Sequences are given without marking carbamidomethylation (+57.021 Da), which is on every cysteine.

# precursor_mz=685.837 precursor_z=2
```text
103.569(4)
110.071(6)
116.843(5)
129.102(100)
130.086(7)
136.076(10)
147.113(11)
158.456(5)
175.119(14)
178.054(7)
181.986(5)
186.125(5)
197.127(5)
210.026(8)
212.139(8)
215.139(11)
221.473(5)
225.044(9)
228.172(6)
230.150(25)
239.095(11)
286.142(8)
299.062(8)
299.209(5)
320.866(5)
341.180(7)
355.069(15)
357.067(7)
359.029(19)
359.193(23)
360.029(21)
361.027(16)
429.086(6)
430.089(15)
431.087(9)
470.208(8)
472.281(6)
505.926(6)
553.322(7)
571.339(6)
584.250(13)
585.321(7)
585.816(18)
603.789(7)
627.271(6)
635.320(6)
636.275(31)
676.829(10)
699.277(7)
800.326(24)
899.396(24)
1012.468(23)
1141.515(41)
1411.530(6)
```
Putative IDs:
1. TKEIVTDNCYK (confidence 99%)
PTMs: only the fixed ones
Formula: C58H95N15O21S
Protein: Breast cancer type 2 susceptibility protein homolog (Brca2, P97929)
Measured neutral mass: 1369.659 Da
Peak assignments: y1-H2O at 129.102, y1-NH3 at 130.086, immonium Y at 136.076, y1 at 147.113, b2-H2O at 212.139, b2 at 230.150, b3-H2O at 341.180, b3 at 359.193, y3 at 470.208, b4 at 472.281, b5 at 571.339, y4 at 584.250, y10++ at 635.320, precursor-H2O++ at 676.829, y5 at 699.277, y6 at 800.326, y7 at 899.396, y8 at 1012.468, y9 at 1141.515

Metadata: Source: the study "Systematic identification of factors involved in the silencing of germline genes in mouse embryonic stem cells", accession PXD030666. Organism(s): Mus musculus. Enzyme: trypsin. For these measurements the instrument was Q Exactive Plus.